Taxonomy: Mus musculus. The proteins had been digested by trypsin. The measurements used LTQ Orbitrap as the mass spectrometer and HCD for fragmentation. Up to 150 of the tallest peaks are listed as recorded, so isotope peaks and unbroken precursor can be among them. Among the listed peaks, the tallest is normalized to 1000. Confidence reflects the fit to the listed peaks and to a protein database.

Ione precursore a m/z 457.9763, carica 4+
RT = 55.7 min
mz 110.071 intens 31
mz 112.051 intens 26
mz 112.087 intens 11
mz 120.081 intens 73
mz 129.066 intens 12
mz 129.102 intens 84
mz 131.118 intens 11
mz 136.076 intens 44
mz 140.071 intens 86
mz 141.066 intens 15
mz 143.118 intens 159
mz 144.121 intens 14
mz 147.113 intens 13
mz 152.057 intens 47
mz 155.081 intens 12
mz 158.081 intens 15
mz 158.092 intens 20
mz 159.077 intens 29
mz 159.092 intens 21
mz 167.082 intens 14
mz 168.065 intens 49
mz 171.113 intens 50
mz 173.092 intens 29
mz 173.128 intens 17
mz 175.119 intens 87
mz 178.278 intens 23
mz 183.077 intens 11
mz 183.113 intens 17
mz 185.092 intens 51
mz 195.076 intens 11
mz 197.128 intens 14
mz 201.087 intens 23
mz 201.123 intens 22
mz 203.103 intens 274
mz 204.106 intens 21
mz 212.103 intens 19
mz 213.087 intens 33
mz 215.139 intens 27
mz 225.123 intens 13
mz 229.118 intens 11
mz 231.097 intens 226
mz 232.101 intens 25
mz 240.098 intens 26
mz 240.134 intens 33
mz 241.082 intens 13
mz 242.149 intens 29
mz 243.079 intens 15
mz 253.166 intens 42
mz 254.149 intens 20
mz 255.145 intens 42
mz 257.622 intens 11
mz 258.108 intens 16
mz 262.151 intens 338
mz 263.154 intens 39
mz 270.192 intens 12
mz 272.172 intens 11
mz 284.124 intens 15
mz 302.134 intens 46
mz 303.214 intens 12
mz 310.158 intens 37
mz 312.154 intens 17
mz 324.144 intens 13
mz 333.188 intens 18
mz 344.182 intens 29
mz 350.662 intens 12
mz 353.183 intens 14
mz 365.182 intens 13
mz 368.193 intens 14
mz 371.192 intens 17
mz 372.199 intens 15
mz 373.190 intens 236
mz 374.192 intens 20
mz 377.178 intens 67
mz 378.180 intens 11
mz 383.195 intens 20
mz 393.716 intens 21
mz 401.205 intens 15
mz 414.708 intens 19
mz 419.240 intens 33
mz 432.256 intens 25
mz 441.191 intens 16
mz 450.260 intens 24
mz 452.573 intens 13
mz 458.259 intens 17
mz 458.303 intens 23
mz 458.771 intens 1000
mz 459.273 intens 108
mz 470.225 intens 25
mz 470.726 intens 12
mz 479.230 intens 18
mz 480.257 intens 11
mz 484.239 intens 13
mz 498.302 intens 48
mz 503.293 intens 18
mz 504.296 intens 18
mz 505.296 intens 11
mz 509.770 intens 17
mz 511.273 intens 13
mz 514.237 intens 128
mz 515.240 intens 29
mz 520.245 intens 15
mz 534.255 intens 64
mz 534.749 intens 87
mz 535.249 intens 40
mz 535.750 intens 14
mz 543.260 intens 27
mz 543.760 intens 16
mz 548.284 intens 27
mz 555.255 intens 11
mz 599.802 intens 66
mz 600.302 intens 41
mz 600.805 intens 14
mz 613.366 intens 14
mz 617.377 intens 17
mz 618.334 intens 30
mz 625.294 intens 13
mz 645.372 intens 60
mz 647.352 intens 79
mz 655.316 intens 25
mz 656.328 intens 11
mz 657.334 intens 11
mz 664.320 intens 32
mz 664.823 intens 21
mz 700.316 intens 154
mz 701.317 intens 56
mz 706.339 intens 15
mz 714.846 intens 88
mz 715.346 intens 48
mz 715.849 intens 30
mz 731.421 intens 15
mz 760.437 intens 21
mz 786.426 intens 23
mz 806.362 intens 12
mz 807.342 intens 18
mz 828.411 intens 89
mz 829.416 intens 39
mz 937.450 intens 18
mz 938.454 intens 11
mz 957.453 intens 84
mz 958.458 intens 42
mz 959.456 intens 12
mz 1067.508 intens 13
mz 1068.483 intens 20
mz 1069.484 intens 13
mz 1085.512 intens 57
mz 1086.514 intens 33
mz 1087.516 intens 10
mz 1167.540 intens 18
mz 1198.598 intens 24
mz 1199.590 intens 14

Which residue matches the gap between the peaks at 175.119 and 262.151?
Observed difference: 87.032. Matching residue: serine (S). Residue mass: 87.032.

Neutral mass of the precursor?
The neutral mass is 1827.876 Da, from (m/z − 1.00728) × 4.

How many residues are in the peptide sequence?
Its length is 15 residues.

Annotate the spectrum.
y(1) 175.12
y(2) 262.15
y(3) 377.18
y(4) 514.24
y(4)++ 257.62
y(5) 700.32
y(5)++ 350.66
y(6) 828.41
y(6)++ 414.71
y(7) 957.45
y(7)++ 479.23
y(8) 1085.51
y(8)++ 543.26
y(9) 1198.60
y(9)++ 599.80
y(10)++ 664.32
y(11)++ 714.85
b(2) 231.10
b(3) 302.13
b(4) 401.21
y(1)-NH3 158.09
y(7)-H2O++ 470.23
y(8)-H2O 1067.51
y(8)-NH3 1068.48
y(8)-H2O++ 534.26
y(8)-NH3++ 534.75
y(10)-H2O++ 655.32
y(11)-NH3++ 706.34
b(2)-H2O 213.09
b(3)-H2O 284.12
b(4)-H2O 383.20
b(5)-H2O 484.24
a(2) 203.10
int AV-CO 143.12
int AV 171.11
int EA-CO 173.09
int VT-CO 173.13
int EA-H2O 183.08
int VT-H2O 183.11
int EA 201.09
int VT 201.12
int QE-H2O 240.10
int IQ 242.15
int QE 258.11
int WH 324.14
int TEI 344.18
int EIQ-H2O 353.18
int EIQ 371.19
immonium H 110.07
immonium R-NH3 112.09
immonium W 159.09
int AV-CO M+1 144.12
a(2) M+1 204.11
b(2) M+1 232.10
y(2) M+1 263.15
y(3) M+1 378.18
y(7)-H2O++ M+1 470.73
y(4) M+1 515.24
y(8)-NH3++ M+1 535.25
y(8)-NH3++ M+2 535.75
y(8)++ M+1 543.76
y(9)++ M+1 600.30
y(9)++ M+2 600.81
y(10)++ M+1 664.82
y(5) M+1 701.32
y(11)++ M+1 715.35
y(11)++ M+2 715.85
y(6) M+1 829.42
y(7) M+1 958.46
y(7) M+2 959.46
y(8)-NH3 M+1 1069.48
y(8) M+1 1086.51
y(8) M+2 1087.52

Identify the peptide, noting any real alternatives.
- TEAVTEIQEKWHDSR (99%)

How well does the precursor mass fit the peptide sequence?
Calculation gives m/z 457.9761, hence an error of +0.5 ppm.

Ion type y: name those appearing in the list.
y1, y2, y3, y4, y5, y6, y7, y8, y9, y10 and y11.

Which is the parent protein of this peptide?
Nucleolar RNA helicase 2 (Ddx21, Q9JIK5), residues 759 to 773.